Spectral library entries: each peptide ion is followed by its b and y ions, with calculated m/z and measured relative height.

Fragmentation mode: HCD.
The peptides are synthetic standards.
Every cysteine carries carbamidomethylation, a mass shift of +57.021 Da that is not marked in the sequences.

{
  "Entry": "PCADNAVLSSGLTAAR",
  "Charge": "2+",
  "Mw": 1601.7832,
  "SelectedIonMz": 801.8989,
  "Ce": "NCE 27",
  "masses": [175.119,246.156,258.091,317.193,329.128,418.241,444.155,558.198,588.346,629.235,675.378,728.303,753.372,762.410,841.387,875.495,928.419,974.563,1045.600,1159.643,1274.670,1345.707,1505.738],
  "heights": [12,5,45,6,25,7,35,13,9,24,16,29,10,57,10,100,5,51,25,25,20,39,7],
  "annotation": ["y1","y2","b2","y3","b3","y4","b4","b5","y6","b6","y7","b7","y15(2+)","y8","b8","y9","b9","y10","y11","y12","y13","y14","y15"]
}

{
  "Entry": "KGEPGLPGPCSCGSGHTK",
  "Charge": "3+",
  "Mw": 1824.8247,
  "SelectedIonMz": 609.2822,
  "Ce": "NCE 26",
  "masses": [147.113,186.124,315.166,417.182,469.241,545.724,582.325,586.294,622.761,736.399,746.325,756.340,833.357,840.367,993.388],
  "heights": [17,4,22,9,8,29,55,17,100,26,15,16,23,7,10],
  "annotation": ["y1","b2","b3","y8(2+)","b5","y10(2+)","b6","y6","y12(2+)","b8","y7","y15(2+)","y8","b17(2+)","y9"]
}

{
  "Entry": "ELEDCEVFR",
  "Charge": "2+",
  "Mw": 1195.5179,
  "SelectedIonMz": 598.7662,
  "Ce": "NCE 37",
  "masses": [175.119,243.134,322.187,355.668,372.177,413.182,421.256,487.203,550.298,710.329,825.356,954.399,1067.483],
  "heights": [65,24,85,4,1,1,70,1,53,100,89,80,3],
  "annotation": ["y1","b2","y2","y5(2+)","b3","y6(2+)","y3","b4","y4","y5","y6","y7","y8"]
}

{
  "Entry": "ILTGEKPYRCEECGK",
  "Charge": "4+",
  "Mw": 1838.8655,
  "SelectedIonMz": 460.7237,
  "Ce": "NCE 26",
  "masses": [147.113,204.134,227.175,328.223,364.165,385.245,391.644,400.171,442.869,469.695,485.883,493.208,504.891,514.287,538.573,551.226,565.261,576.268,599.753,622.250,663.800,728.321,738.861,756.832,782.281,807.356,1198.498],
  "heights": [1,1,5,1,1,1,1,1,1,1,1,1,7,1,100,1,1,44,11,1,3,1,1,5,1,2,1],
  "annotation": ["y1","y2","b2","b3","y3","b4","y6(2+)","y9(3+)","y10(3+)","y7(2+)","y11(3+)","y4","y12(3+)","b5","y13(3+)","y8(2+)","b14(3+)","y14(3+)","y9(2+)","y5","y10(2+)","y11(2+)","b12(2+)","y12(2+)","y6","y13(2+)","y9"]
}

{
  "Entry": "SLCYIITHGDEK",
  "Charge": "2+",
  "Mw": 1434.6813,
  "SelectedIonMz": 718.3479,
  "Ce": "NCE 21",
  "masses": [147.113,201.123,276.155,361.154,391.182,448.204,524.217,585.263,618.290,637.301,674.832,686.310,750.385,799.394,851.433,912.479,988.492,1075.542,1160.541,1235.573,1289.583],
  "heights": [6,9,40,21,3,13,15,15,100,14,2,31,6,39,4,29,5,35,42,19,10],
  "annotation": ["y1","b2","y2","b3","y3","y4","b4","y5","y10(2+)","b5","y11(2+)","y6","b6","y7","b7","y8","b8","y9","b10","y10","b11"]
}